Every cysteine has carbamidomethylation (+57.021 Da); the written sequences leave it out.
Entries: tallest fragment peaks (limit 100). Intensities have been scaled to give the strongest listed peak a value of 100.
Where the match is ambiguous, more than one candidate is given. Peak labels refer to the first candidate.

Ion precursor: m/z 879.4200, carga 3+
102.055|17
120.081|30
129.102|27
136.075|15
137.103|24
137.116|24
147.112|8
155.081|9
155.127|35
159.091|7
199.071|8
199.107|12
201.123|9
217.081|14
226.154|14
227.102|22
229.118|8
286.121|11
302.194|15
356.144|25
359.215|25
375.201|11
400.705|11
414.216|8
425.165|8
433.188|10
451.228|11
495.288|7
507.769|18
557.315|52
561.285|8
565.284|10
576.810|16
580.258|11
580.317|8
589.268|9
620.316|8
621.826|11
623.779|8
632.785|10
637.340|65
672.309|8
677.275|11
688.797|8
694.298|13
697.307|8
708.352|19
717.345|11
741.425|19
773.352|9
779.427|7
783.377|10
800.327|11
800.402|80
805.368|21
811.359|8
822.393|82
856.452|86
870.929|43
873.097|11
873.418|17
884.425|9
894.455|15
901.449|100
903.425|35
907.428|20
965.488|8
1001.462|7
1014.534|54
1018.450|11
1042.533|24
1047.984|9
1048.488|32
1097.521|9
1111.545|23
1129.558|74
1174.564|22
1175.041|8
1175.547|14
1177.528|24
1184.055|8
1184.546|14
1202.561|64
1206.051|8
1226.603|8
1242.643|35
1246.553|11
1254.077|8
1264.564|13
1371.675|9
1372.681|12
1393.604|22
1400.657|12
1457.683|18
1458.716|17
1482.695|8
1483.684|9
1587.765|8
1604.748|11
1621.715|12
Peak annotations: y1 = 147.112, y4 = 580.317, y5 = 637.340, y6 = 800.402, y6++ = 400.705, y7 = 901.449, y7++ = 451.228, y8 = 1014.534, y8++ = 507.769, y9 = 1129.558, y9++ = 565.284, y10 = 1242.643, y10++ = 621.826, y11 = 1371.675, y12 = 1458.716, y13 = 1587.765, y15++ = 907.428, y21++ = 1254.077, b2 = 226.154, b4 = 414.216, b5 = 561.285, b6 = 708.352, b7 = 822.393, b9 = 1048.488, b10 = 1177.528, b10++ = 589.268, b11 = 1264.564, b11++ = 632.785, b12 = 1393.604, b12++ = 697.307, b14 = 1621.715, b14++ = 811.359, y1-H2O = 129.102, y5-NH3 = 620.316, y6-NH3 = 783.377, y7-NH3 = 884.425, b7-NH3 = 805.368, b10-H2O++ = 580.258, b11-H2O = 1246.553, b11-H2O++ = 623.779, b12-NH3++ = 688.797, precursor-NH3+++ = 873.418, PG internal = 155.081, ES-H2O internal = 199.071, PE-CO internal = 199.107, LD-CO internal = 201.123, ES internal = 217.081, PE internal = 227.102, LD internal = 229.118, PGM internal = 286.121, PEE internal = 356.144, PGMF internal = 433.188, PGMFFN internal = 694.298, Imm-E = 102.055, Imm-F = 120.081, Imm-Y = 136.075, y11 iso1 = 1372.681
Possible identities:
1) KPGMFFNPEESELDLTYGNRYK at M+1 (confidence 0.90)
Modified residues: none
Theoretical neutral mass: 2634.2424 Da
Matched intensity: 60%
Cleavages seen: 17 of 21
Species: Homo sapiens
Order not shown by the fragments: G3-M4, P8-E9, N19-Y21

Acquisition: Material from Homo sapiens was analysed. Conditions of this sample: strain: HEK293; material: cells; extract: total proteome; method: SILAC labelling; fraction: 09. Digestion: trypsin. Fragment ions were generated by HCD.